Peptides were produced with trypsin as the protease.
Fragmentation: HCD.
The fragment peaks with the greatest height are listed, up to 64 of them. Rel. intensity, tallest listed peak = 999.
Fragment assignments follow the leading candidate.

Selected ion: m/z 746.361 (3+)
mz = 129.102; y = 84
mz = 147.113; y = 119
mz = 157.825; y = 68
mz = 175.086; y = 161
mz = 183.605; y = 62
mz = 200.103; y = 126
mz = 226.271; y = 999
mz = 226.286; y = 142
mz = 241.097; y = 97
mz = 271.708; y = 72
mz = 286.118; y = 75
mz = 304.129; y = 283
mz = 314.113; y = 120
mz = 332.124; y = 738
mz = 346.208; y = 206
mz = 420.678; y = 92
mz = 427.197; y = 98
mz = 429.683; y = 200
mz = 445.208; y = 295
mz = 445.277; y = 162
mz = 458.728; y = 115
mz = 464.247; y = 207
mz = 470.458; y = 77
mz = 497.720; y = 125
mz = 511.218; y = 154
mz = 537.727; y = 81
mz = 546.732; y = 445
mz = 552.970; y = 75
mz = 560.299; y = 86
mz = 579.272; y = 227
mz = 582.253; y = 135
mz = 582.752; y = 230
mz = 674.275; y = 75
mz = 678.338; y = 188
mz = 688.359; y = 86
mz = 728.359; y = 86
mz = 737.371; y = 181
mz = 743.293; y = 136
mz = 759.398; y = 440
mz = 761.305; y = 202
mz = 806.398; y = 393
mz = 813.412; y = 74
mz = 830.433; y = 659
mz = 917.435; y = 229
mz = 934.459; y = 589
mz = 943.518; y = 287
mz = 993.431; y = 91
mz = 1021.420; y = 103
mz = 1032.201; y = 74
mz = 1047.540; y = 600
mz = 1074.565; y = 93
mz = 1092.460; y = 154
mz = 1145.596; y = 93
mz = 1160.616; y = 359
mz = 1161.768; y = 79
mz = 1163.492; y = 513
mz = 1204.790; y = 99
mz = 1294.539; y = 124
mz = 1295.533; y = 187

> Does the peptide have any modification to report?
No.

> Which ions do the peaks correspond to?
y1-H2O+ 129.102 | y1+ 147.113 | y3+ 346.208 | b8-H2O++ 420.678 | b8++ 429.683 | y4+ 445.277 | b9++ 511.218 | b10-H2O++ 537.727 | b10++ 546.732 | y5+ 560.299 | b11++ 582.253 | b6+ 674.275 | y6+ 688.359 | b7-H2O+ 743.293 | y7+ 759.398 | b7+ 761.305 | y8-NH3+ 813.412 | y8+ 830.433 | y9+ 943.518 | a9+ 993.431 | b9+ 1021.420 | y10+ 1074.565 | b10+ 1092.460 | y11+ 1145.596 | b11+ 1163.492 | b12+ 1294.539 | b12+ M+1 1295.533

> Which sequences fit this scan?
ADRDESSPYAAMLAAQDVAQK
P(correct): 0.90

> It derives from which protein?
Small ribosomal subunit protein uS11 (RPS14, P46295, Chlamydomonas reinhardtii), residues 66 to 86.

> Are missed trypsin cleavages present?
1, on the C-terminal side of R3.

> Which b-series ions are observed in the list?
b6, b7, b8, b9, b10, b11 and b12.

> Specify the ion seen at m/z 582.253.
The identity of the m/z 582.253 peak is b11++: the first 11 residues (ADRDESSPYAA), charge 2+.